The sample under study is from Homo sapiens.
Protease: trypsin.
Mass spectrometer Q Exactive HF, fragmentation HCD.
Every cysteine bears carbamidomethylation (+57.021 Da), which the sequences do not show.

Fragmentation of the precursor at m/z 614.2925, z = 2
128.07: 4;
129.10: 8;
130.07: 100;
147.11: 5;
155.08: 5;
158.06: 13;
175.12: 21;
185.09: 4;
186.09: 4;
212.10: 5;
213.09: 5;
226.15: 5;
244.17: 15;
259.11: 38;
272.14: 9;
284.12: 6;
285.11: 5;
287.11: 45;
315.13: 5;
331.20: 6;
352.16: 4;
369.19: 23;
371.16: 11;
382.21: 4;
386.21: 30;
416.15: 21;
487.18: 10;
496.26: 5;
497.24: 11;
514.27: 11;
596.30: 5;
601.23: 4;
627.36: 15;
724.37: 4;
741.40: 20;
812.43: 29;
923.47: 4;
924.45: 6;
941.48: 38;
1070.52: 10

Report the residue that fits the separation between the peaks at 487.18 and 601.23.
Taking the difference yields 114.05, in agreement with asparagine (N), residue mass 114.04.

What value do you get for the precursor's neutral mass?
1226.570 Da, found by subtracting 1.00728 from the m/z and multiplying the difference by 2.

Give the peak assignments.
| m/z | ion |
|---|---|
| 175.12 | y1 |
| 386.21 | y3 |
| 514.27 | y4 |
| 627.36 | y5 |
| 741.40 | y6 |
| 812.43 | y7 |
| 941.48 | y8 |
| 1070.52 | y9 |
| 158.06 | b1 |
| 287.11 | b2 |
| 416.15 | b3 |
| 487.18 | b4 |
| 601.23 | b5 |
| 272.14 | y2-17 |
| 369.19 | y3-17 |
| 496.26 | y4-18 |
| 497.24 | y4-17 |
| 724.37 | y6-17 |
| 923.47 | y8-18 |
| 924.45 | y8-17 |
| 130.07 | a1 |
| 259.11 | a2 |
| 186.09 | AN internal |
| 212.10 | PN internal |
| 315.13 | EAN internal |

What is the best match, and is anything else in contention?
[+26.0157]-MEEANIQPNR 90%

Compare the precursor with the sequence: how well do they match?
Calculated m/z 614.2930 implies an error of -0.8 ppm.

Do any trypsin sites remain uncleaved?
There are none.